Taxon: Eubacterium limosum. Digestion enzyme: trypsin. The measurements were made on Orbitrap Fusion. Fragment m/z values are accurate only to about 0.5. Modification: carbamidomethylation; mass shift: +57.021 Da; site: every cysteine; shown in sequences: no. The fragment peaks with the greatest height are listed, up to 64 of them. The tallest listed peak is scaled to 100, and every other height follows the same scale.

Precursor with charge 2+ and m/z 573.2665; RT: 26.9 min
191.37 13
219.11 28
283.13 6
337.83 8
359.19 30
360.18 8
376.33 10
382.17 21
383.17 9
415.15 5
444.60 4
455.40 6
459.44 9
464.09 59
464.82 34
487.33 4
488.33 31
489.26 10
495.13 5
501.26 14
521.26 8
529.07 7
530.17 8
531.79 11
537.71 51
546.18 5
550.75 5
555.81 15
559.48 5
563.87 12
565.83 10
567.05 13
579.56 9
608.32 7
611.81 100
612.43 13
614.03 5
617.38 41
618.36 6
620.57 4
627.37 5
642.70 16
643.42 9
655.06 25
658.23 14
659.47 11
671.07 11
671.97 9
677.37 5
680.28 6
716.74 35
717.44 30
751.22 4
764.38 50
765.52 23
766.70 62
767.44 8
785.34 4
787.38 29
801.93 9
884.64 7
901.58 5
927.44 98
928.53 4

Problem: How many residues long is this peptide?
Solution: It contains 9 residues.

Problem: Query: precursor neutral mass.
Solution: Computed: 1144.518 Da. Method: (m/z − 1.00728) × 2.

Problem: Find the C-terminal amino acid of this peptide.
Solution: Arginine [R].

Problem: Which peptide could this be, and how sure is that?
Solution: AFYFEEPSR, near certain, 99%

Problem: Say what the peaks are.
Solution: 219.11 = b_2, 359.19 = y_3, 360.18 = y_3 isotope, 382.17 = b_3, 464.09 = y_7 2+, 488.33 = y_4, 489.26 = y_4 isotope, 501.26 = a_4, 537.71 = y_8 2+, 617.38 = y_5, 618.36 = y_5 isotope, 658.23 = b_5, 764.38 = y_6, 765.52 = y_6 isotope, 787.38 = b_6, 927.44 = y_7, 928.53 = y_7 isotope

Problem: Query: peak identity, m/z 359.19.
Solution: m/z 359.19 is labelled y_3, which refers to the last 3 residues (PSR), charge 1+.

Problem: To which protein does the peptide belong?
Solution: IMP dehydrogenase (PTZ04_15800, A0ABT5URZ0), residues 2 to 10; it is shared, with other genes numbering 1.

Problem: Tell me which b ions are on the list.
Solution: b2, b3, b5 and b6.

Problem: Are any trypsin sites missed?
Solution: There are none.